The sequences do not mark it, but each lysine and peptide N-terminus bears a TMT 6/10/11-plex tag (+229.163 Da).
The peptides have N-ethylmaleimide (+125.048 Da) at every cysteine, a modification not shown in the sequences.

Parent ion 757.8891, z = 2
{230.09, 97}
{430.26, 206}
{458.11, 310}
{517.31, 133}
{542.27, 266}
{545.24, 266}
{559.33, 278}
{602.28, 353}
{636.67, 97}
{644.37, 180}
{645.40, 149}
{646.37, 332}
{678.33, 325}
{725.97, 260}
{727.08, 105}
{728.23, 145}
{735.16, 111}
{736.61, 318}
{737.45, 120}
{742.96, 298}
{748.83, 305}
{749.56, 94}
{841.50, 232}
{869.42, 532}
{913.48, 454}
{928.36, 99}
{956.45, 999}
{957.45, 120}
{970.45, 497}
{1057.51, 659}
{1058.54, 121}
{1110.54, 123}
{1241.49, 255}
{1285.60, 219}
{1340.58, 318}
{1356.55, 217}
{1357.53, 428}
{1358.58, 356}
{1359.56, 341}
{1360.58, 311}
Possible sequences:
1. CSGPGLSPGMVR (0.99)
Elemental formula: C61[13C]4H108N17[15N]O19S2; Calculated monoisotopic mass: 1513.7584 Da; Error: +3.5 ppm; Share of listed intensity explained: 59%; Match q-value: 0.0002; Source protein: Filamin-A (Flna, Q8BTM8); Protein positions: 1453-1464; Protein's organism: Mus musculus; Observed mass: 1513.764 Da; Residues the ladder does not order: P4-L6, P8-G9
Ions assigned: {"y5": 559.33, "y6": 646.37, "y9": 913.48, "y10": 970.45, "y11": 1057.51, "b1": 458.11, "b2": 545.24, "b3": 602.28, "b6": 869.42, "b7": 956.45, "b9": 1110.54, "b10": 1241.49, "b11": 1340.58, "y5-NH3": 542.27, "a1": 430.26, "a2": 517.31, "precursor-H2O^2+": 748.83, "b7 isotope": 957.45, "y11 isotope": 1058.54}

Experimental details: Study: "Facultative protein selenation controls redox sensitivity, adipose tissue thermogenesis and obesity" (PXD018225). The sample material stems from Mus musculus. Proteins were subjected to digestion with trypsin. Fragmentation: CID; instrument: LTQ Orbitrap Velos. The fragment scans are low resolution (about ±0.5 m/z).